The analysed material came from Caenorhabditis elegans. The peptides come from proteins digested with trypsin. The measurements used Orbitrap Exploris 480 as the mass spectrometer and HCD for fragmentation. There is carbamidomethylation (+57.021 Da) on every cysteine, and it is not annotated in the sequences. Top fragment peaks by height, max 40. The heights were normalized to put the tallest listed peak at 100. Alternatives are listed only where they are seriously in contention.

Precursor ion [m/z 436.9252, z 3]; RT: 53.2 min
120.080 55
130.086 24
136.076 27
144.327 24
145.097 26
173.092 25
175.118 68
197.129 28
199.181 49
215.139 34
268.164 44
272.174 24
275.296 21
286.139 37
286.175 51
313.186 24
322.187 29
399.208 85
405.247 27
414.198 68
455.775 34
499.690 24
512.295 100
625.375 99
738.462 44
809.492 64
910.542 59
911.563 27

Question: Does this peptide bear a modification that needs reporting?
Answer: None to report.

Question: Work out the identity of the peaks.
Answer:
175.118: y1
399.208: y3
512.295: y4
625.375: y5
738.462: y6
809.492: y7
405.247: y7(2+)
910.542: y8
455.775: y8(2+)
286.139: b3
145.097: int TA-28
173.092: int TA
197.129: int IT-18
215.139: int IT
268.164: int ITA-18
286.175: int ITA

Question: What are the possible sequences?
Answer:
1) DGIITALLISHR - 0.99

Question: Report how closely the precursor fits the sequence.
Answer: The calculated m/z equals 436.9260; accordingly, the error equals -1.8 ppm.

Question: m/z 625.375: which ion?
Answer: Peak at m/z 625.375, assigned y5: the last 5 residues (LISHR), charge 1+.

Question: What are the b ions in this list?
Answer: b3.